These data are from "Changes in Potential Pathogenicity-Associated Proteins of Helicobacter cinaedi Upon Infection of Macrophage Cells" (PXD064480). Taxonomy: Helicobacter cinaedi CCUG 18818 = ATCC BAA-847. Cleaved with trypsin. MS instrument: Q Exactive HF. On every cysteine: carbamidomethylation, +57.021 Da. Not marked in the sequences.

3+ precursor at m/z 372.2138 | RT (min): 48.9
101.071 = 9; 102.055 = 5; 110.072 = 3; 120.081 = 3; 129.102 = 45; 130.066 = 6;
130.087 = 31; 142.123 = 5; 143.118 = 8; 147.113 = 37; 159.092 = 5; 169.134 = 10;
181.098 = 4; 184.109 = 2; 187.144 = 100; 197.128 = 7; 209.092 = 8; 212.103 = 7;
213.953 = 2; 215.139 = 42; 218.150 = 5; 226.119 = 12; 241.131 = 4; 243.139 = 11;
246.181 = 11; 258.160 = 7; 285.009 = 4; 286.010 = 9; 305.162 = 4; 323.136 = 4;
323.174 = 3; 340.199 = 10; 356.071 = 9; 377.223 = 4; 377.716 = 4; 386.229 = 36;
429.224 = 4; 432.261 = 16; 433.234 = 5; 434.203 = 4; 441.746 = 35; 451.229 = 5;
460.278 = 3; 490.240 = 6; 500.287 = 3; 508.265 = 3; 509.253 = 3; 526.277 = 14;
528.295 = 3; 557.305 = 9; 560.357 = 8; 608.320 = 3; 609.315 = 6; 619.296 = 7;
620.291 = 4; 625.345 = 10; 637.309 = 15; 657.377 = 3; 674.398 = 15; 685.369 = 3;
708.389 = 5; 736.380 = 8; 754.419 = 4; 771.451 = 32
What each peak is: y(1) +K 147.113, y(2) +V 246.181, y(3) +W 432.261, y(4) +K 560.357, y(5) +N 674.398, y(6) +P 771.451, y(6)²⁺ 386.229, b(2) +TL 215.139, y(1)-H2O 129.102, y(1)-NH3 130.087, y(5)-NH3 657.377, y(6)-NH3 754.419, y(6)-NH3²⁺ 377.716, y(7)-H2O²⁺ 441.746, b(2)-H2O 197.128, a(2) 187.144, int PN-CO 184.109, int PN 212.103, int PNK 340.199, int NKW 429.224, int PNKW 526.277, int NKWV 528.295, int PNKWV 625.345, immonium E 102.055, immonium W 159.092
Candidate: TLEPNKWVK, probability 99%
Chemical formula: C52H83N13O14; Calculated mass: 1113.6182 Da; Precursor error: +1.2 ppm; Matched intensity: 69%; Cleavages seen: 7 of 8; Protein's organism: Helicobacter cinaedi; Observed mass: 1113.620 Da; Stretches of unproven order: T1-L2